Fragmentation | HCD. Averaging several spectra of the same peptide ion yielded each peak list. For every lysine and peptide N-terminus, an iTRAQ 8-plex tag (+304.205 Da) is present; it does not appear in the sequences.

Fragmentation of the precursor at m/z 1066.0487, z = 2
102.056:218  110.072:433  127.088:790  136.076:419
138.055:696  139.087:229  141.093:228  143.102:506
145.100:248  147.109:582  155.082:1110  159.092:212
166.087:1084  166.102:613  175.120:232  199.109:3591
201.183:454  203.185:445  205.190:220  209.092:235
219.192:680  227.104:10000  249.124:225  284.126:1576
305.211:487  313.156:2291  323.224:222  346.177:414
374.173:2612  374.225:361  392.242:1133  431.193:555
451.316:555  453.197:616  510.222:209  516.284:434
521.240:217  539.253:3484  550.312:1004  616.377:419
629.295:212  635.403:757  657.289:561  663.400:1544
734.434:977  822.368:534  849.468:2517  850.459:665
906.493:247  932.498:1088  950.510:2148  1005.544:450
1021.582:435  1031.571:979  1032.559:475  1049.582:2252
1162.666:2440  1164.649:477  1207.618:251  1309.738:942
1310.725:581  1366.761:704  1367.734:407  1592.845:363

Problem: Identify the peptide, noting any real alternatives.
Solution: STGIADTVLFGPEPEFF (almost certain, 99%)

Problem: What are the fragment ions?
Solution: y1 (166.087); y2 (313.156); y4 (539.253); y7 (822.368); b1 (392.242); b3 (550.312); b4 (663.400); b5 (734.434); b6 (849.468); b7 (950.510); b8 (1049.582); b9 (1162.666); b10 (1309.738); b11 (1366.761); b13 (1592.845); y4-H2O (521.240); b7-H2O (932.498); b8-H2O (1031.571); a4 (635.403); a8 (1021.582); internal GP-CO (127.088); internal GP (155.082); internal PE-CO (199.109); internal PE-H2O (209.092); internal PE (227.104); internal GPE (284.126); internal PEF (374.173); internal FGPE (431.193); internal PEPE (453.197); imm. E (102.056); intact tag (305.211); b6 iso1 (850.459); b8-H2O iso1 (1032.559); b10 iso1 (1310.725)

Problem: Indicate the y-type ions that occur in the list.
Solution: y1, y2, y4 and y7.

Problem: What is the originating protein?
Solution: Glutamine synthetase (glnA, P0A9C5), residues 118 to 134.

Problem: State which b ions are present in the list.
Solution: b1, b3, b4, b5, b6, b7, b8, b9, b10, b11 and b13.